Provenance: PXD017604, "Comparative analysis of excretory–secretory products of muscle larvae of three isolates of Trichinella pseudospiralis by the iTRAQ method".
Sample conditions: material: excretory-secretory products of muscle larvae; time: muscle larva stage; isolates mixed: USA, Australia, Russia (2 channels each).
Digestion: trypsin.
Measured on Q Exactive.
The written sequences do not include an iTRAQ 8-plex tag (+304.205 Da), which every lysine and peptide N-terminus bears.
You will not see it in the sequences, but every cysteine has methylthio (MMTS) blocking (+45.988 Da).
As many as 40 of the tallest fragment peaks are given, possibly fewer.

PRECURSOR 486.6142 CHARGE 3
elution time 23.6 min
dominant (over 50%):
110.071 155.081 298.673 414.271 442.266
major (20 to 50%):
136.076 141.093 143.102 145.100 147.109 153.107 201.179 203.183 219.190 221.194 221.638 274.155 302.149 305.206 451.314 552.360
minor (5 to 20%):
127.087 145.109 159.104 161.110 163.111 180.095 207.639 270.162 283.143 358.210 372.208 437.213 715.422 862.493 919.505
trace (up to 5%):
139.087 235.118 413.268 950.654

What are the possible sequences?
HPGFYTK
Estimated confidence: 0.99

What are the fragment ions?
110.071 -> immonium H | 127.087 -> internal PG-CO | 136.076 -> immonium Y | 155.081 -> internal PG | 221.638 -> b1²⁺ | 270.162 -> b2²⁺ | 298.673 -> b3²⁺ | 302.149 -> internal PGF | 358.210 -> y3²⁺ | 372.208 -> b4²⁺ | 414.271 -> a1 | 442.266 -> b1 | 451.314 -> y1 | 552.360 -> y2 | 715.422 -> y3 | 862.493 -> y4 | 919.505 -> y5

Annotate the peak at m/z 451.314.
At m/z 451.314 the ion is y1, which denotes the last residue (K), charge 1+.

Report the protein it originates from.
Cytohesin-3 (Cyth3, A0A0V1FR09), residues 258 to 264.

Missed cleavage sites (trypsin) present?
Zero missed sites.